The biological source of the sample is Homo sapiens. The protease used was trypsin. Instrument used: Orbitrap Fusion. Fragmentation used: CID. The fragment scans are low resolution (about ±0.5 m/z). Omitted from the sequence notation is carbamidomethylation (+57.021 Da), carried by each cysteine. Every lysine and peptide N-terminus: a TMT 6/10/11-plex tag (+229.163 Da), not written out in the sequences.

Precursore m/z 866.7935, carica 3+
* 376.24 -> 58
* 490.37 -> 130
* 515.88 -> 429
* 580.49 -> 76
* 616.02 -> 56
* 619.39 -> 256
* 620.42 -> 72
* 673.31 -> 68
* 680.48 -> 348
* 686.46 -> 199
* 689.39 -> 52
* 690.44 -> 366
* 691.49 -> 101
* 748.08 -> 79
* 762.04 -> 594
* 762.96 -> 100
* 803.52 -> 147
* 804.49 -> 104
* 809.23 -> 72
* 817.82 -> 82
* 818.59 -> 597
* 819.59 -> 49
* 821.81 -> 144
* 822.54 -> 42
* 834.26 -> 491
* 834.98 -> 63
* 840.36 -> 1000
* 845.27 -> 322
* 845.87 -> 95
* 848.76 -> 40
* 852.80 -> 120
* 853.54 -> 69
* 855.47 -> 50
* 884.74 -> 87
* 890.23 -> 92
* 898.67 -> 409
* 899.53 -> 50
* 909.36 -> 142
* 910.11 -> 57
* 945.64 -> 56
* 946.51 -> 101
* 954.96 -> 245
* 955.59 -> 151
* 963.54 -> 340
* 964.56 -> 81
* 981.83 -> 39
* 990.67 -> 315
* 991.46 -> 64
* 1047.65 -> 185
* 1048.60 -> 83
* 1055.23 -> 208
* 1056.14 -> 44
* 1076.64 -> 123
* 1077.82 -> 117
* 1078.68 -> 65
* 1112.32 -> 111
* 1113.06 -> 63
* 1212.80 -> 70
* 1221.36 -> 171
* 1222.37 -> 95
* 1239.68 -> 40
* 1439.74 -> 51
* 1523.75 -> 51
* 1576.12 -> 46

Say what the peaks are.
y1: 376.24
y2: 490.37
y3: 619.39
y4: 690.44
y5: 803.52
y6: 963.54
y7: 1076.64
y8: 1239.68
y10: 1439.74
b5²⁺: 515.88
b6²⁺: 580.49
b7²⁺: 616.02
b8²⁺: 680.48
b9²⁺: 762.04
b10²⁺: 818.59
b11²⁺: 898.67
b12²⁺: 954.96
b13²⁺: 990.67
b14²⁺: 1055.23
b15²⁺: 1112.32
y4-NH3: 673.31
b7-H2O: 1212.80
y4 isotope: 691.49
y6 isotope: 964.56

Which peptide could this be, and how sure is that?
VDKNDEAEYICIAENK
Posterior probability: 99%

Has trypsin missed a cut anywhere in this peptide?
1 found, after K3.

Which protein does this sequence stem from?
Neural cell adhesion molecule 1 (NCAM1, P13591), residues 277 to 292.

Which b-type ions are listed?
b5, b6, b7, b8, b9, b10, b11, b12, b13, b14 and b15.

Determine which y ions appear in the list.
y1, y2, y3, y4, y5, y6, y7, y8 and y10.